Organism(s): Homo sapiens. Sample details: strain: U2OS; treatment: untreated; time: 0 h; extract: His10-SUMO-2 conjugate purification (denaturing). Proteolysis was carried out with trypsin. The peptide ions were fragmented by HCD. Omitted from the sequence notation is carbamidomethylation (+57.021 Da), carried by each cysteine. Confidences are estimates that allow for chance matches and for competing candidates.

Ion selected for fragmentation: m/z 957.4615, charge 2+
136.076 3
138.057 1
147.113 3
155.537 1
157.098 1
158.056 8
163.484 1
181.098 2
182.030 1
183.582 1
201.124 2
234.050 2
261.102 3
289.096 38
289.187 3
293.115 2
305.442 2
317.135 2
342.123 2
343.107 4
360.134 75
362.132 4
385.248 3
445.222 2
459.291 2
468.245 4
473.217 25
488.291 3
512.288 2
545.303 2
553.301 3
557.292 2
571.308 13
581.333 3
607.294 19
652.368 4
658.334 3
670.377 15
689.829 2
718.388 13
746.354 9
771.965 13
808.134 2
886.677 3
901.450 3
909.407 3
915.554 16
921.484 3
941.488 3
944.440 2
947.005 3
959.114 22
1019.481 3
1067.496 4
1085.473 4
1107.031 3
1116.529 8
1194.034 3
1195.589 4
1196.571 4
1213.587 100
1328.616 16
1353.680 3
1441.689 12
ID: (carb)-NMAILDPPDADHLYSAK - 0.99
Precursor error: +5.0 ppm
Explained intensity: 66%
Cleavages seen: 12 of 16
Species: Homo sapiens
Precursor neutral mass: 1912.908 Da
Residues whose order the peaks leave open: D9-D11, Y14-A16
Peak assignments:
147.113 → y1
468.245 → y4
581.333 → y5
718.388 → y6
1019.481 → y9
1116.529 → y10
1213.587 → y11
607.294 → y11(2+)
1328.616 → y12
1441.689 → y13
158.056 → b1
289.096 → b2
360.134 → b3
473.217 → b4
201.124 → y2-NH3
1195.589 → y11-H2O
1196.571 → y11-NH3
342.123 → b3-H2O
343.107 → b3-NH3
261.102 → a2
445.222 → a4
136.076 → imm. Y